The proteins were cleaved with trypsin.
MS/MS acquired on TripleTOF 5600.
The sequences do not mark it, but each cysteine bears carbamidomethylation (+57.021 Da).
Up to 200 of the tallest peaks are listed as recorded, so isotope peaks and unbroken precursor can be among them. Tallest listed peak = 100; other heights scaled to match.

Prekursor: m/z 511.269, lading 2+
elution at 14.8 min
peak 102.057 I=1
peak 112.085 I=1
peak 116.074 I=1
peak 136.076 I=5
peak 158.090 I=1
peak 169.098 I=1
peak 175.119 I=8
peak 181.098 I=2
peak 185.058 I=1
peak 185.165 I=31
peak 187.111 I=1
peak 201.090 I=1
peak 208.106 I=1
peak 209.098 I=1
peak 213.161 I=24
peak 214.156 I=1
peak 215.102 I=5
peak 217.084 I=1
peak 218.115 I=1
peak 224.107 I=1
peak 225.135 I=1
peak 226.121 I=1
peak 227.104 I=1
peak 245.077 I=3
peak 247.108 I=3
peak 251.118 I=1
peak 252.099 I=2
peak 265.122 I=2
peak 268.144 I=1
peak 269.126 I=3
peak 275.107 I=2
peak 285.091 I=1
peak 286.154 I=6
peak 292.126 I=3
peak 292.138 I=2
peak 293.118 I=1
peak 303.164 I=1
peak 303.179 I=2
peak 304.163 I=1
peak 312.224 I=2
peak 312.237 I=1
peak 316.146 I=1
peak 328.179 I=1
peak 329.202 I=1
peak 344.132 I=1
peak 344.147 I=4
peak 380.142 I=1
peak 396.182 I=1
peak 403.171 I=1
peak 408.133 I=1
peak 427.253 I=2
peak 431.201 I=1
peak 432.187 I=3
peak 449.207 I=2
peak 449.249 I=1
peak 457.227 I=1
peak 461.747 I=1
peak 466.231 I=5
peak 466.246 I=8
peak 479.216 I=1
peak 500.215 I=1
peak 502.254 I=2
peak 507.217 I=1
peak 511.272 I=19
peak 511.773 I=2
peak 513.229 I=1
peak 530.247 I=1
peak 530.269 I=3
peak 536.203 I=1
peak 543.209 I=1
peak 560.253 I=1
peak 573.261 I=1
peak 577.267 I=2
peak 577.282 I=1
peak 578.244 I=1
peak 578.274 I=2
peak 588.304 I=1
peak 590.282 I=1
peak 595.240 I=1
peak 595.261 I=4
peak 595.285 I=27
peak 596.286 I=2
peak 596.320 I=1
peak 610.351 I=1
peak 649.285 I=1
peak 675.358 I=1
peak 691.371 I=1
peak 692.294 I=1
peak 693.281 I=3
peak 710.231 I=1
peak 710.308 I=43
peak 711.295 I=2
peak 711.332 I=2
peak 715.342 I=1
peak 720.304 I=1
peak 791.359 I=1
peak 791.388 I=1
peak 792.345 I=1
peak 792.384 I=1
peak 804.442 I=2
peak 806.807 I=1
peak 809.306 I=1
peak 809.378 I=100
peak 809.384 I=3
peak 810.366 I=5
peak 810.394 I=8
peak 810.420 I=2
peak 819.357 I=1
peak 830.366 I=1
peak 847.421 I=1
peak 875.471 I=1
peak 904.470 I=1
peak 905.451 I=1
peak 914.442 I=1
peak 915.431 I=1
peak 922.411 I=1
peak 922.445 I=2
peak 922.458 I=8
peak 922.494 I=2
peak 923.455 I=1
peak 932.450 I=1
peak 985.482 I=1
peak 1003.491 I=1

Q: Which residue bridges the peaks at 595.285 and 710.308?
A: The spacing of 115.023 matches aspartate (D), whose residue mass is 115.027.

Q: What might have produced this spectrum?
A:
#1 VIVDEYQR: near certain, 99%

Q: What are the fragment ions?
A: [(175.12, "y1"), (303.18, "y2"), (466.25, "y3"), (595.29, "y4"), (710.31, "y5"), (809.38, "y6"), (922.46, "y7"), (213.16, "b2"), (312.22, "b3"), (427.25, "b4"), (847.42, "b7"), (158.09, "y1-NH3"), (286.15, "y2-NH3"), (449.21, "y3-NH3"), (577.27, "y4-H2O"), (692.29, "y5-H2O"), (693.28, "y5-NH3"), (791.36, "y6-H2O"), (792.35, "y6-NH3"), (396.18, "y6-H2O 2+"), (904.47, "y7-H2O"), (905.45, "y7-NH3"), (185.17, "a2"), (502.25, "precursor-H2O 2+"), (511.27, "precursor 2+"), (215.10, "internal VD"), (217.08, "internal DE-CO"), (245.08, "internal DE"), (344.15, "internal VDE"), (457.23, "internal IVDE"), (536.20, "internal DEYQ"), (102.06, "Imm-E"), (112.09, "Imm-R-NH3"), (136.08, "Imm-Y"), (511.77, "precursor 2+ iso1"), (596.29, "y4 iso1"), (923.46, "y7 iso1")]

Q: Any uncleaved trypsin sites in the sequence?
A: Zero missed sites.

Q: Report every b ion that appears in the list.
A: b2, b3, b4 and b7.